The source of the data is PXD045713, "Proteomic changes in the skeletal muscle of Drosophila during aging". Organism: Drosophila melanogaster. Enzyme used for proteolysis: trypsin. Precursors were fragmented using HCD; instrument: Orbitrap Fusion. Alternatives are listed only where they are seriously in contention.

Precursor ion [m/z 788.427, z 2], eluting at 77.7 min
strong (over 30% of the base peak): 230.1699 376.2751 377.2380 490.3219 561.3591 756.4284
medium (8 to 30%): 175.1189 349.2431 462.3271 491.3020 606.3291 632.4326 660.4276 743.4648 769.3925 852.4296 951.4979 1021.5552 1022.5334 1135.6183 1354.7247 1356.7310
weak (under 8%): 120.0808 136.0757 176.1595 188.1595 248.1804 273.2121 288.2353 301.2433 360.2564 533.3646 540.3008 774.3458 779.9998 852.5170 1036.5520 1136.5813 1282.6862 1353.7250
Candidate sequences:
1. (+229.16)-FIAVM(+15.99)YDDK(+229.16): 99%
Modifications: a TMT 6/10/11-plex tag on the N-terminus, oxidation on M5 and a TMT 6/10/11-plex tag on K9 | Elemental formula: C67[13C]8H116N12[15N]2O20S | Calculated monoisotopic mass: 1574.8420 Da | Explained intensity: 84% | Backbone bonds with an ion: 8 of 8 | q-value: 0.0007
Peak assignments: {"120.0808": "immonium F", "136.0757": "immonium Y", "230.1699": "whole tag", "349.2431": "a1", "376.2751": "y1", "377.2380": "b1", "462.3271": "a2", "490.3219": "b2", "491.3020": "y2", "533.3646": "a3", "561.3591": "b3", "606.3291": "y3", "632.4326": "a4", "660.4276": "b4", "743.4648": "b5-64", "756.4284": "precursor-64(2+)", "769.3925": "y4", "852.4296": "y5-64", "951.4979": "y6-64", "1021.5552": "b7-64", "1022.5334": "y7-64", "1135.6183": "y8-64", "1136.5813": "b8-64"}